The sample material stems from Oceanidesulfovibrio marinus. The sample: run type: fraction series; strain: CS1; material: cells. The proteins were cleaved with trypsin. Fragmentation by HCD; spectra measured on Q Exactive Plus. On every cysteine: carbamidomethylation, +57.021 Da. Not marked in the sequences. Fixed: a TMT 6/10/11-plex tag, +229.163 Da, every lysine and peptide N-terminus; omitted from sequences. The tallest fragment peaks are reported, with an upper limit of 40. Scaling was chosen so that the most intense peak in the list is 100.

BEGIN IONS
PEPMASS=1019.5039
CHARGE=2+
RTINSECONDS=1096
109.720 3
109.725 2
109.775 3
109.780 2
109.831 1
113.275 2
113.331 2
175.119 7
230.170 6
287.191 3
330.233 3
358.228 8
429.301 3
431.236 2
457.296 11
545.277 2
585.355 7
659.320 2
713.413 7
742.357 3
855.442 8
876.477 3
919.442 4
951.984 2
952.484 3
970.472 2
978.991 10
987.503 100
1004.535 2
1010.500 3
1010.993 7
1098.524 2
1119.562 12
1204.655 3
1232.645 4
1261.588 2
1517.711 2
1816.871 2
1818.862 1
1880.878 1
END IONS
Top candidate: GAVQQYQDIM(ox)NNQQR (confidence 99%)
Formula: C81[13C]4H137N26[15N]O29S
Matched intensity: 86%
Measured neutral mass: 2036.993 Da
Residues whose order the peaks leave open: none
Fragment assignments: {"175.119": "y1", "230.170": "cleaved tag", "287.191": "b1", "330.233": "a2", "358.228": "b2", "429.301": "a3", "431.236": "y3", "457.296": "b3", "545.277": "y4", "585.355": "b4", "659.320": "y5", "713.413": "b5", "742.357": "y6-CH4SO", "855.442": "y7-CH4SO", "876.477": "b6", "919.442": "y7", "970.472": "y8-CH4SO", "987.503": "b7-NH3", "1004.535": "b7", "1010.500": "precursor-H2O 2+", "1010.993": "precursor-NH3 2+", "1098.524": "y9-CH4SO", "1119.562": "b8", "1204.655": "a9", "1232.645": "b9", "1261.588": "y10-CH4SO", "1517.711": "y12-CH4SO"}